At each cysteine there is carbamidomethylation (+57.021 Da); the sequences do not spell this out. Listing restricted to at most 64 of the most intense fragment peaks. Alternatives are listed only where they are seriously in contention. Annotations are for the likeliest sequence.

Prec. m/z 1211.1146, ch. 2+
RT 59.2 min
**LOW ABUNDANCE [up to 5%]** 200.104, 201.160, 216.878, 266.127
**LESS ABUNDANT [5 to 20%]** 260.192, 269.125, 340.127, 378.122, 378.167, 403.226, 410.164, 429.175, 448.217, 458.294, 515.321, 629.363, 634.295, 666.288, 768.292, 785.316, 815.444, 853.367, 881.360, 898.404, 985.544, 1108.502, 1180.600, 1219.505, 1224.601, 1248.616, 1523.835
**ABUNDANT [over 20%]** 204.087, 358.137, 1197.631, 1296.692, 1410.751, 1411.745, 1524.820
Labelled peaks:
ion	m/z
y4	458.29
y5	515.32
y6	629.36
y7	815.44
y9	985.54
y11	1197.63
y12	1296.69
y13	1410.75
y14	1523.84
b3	358.14
b4	429.18
b7	785.32
b8	898.40
b11	1224.60
y11-NH3	1180.60
b3-H2O	340.13
b7-NH3	768.29
b10-NH3	1108.50
internal QA	200.10
internal NGP	269.13
y13 M+1	1411.75
Peptide matches:
- NDQAQNNLLNVPDAVWNGPTIK (high)
Molecular formula: C105H165N31O35
Precursor mass error: +2.6 ppm
Cleavages seen: 12 of 21
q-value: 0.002
Precursor neutral mass: 2420.215 Da
Residues the ladder does not order: N1-Q3, Q5-N7, P12-D13, A14-V15, P19-K22

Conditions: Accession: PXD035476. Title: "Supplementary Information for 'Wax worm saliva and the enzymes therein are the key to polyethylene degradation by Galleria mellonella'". Organism: Galleria mellonella. Saliva diluted in Tris-Cl/NaCl/DTT/glycerol buffer; tryptic peptides separated on Easy-nLC 1000 with PepMap C18 (15 cm), 60 min gradient; Q Exactive HF, data-dependent top-15 HCD, positive mode; Sequest/Proteome Discoverer search. Experimental condition: material: saliva; time: larva; medium: beeswax. The sample was digested using trypsin. Tandem mass spectra were obtained on Q Exactive HF.